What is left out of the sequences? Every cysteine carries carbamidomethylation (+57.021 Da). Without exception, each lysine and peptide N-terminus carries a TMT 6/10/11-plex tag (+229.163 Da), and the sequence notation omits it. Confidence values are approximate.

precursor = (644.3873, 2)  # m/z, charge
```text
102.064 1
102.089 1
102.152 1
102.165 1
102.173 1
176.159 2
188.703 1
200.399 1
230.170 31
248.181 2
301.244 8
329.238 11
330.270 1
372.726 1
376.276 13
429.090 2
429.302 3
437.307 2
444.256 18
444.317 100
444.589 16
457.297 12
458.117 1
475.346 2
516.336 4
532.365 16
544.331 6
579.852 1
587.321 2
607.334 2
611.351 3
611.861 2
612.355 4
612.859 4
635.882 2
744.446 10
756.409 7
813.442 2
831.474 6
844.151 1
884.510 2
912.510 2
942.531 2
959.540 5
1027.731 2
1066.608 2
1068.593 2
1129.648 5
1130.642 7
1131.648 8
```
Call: VQSPDGVK, probability 99%
Modified residues: only the fixed ones | Elemental formula: C51[13C]8H100N12[15N]2O17 | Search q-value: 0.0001 | Protein: Nuclear protein localization protein 4 homolog (Nploc4, Q9ES54) | Neutral mass: 1286.760 Da | Residues the ladder does not order: P4-D5
Ions assigned:
230.17 → tag ion
301.24 → a(1)
329.24 → b(1)
372.73 → y(5)(2+)
376.28 → y(1)
429.30 → a(2)
457.30 → b(2)
475.35 → y(2)
516.34 → a(3)
532.37 → y(3)
544.33 → b(3)
635.88 → precursor-NH3(2+)
744.45 → y(5)
756.41 → b(5)
813.44 → b(6)
831.47 → y(6)
912.51 → b(7)
959.54 → y(7)

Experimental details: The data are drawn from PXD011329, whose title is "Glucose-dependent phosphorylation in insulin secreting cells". organism=Rattus norvegicus. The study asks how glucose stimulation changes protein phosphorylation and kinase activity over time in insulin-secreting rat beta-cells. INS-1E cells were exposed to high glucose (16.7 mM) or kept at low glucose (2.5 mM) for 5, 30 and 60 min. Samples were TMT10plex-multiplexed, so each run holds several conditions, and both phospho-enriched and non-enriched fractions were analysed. The sample: strain: INS-1E; material: cell lysate; medium: Krebs-Ringer bicarbonate HEPES buffer; multiplexed conditions: high glucose 16.7 mM and low glucose 2.5 mM at 5, 30 and 60 min. Peptides were produced with trypsin as the protease. MS used: LTQ Orbitrap Elite.